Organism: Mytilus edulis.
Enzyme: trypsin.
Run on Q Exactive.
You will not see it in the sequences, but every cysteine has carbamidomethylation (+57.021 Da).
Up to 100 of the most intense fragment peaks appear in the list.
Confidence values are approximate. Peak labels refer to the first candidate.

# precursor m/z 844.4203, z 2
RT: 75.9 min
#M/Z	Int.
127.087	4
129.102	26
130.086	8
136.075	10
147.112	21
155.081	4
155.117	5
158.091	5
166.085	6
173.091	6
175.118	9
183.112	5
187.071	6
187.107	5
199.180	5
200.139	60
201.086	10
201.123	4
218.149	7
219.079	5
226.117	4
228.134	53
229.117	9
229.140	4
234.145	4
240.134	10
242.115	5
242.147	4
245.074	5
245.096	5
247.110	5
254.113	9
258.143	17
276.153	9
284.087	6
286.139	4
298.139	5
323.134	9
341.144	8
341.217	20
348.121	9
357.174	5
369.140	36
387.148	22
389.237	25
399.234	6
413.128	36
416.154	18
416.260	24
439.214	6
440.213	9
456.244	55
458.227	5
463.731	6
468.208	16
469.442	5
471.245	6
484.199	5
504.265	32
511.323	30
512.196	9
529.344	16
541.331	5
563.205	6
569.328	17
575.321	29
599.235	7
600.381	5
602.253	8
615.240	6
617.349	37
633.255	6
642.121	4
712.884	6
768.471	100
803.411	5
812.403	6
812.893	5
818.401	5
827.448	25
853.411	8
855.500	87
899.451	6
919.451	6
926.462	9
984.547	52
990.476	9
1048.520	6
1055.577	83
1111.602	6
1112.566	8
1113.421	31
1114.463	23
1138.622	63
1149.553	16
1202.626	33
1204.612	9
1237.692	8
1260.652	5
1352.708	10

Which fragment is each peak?
175.118,y1 +R
416.260,y3 +QL
529.344,y4 +I
600.381,y5 +A
768.471,y7 +PA
855.500,y8 +S
984.547,y9 +E
1055.577,y10 +A
1202.626,y11 +M[+15.9949]
201.086,b2 +EA
387.148,b4 +AD
633.255,b6 +VM[+15.9949]
158.091,y1-NH3
399.234,y3-NH3
1138.622,y11-CH4SO
1237.692,y12-CH4SO
1352.708,y13-CH4SO
254.113,b3-H2O
369.140,b4-H2O
468.208,b5-H2O
615.240,b6-H2O
173.091,a2
240.134,internal PAA
286.139,internal ADV
348.121,internal M[+15.9949]AE
357.174,internal AADV

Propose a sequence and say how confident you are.
EAADVM[+15.9949]AESPAAIQLR
Conf.: confident, 99%
Next best: nothing close

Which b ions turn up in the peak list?
b2, b4 and b6.

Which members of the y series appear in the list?
y1, y3, y4, y5, y7, y8, y9, y10 and y11.

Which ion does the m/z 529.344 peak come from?
The ion at m/z 529.344 is y4, corresponding to the last 4 residues (IQLR), charge 1+.

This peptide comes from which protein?
STOM (MEDL_7765, A0A8S3QC09), residues 482 to 497; the same sequence is also encoded elsewhere (other genes: 1).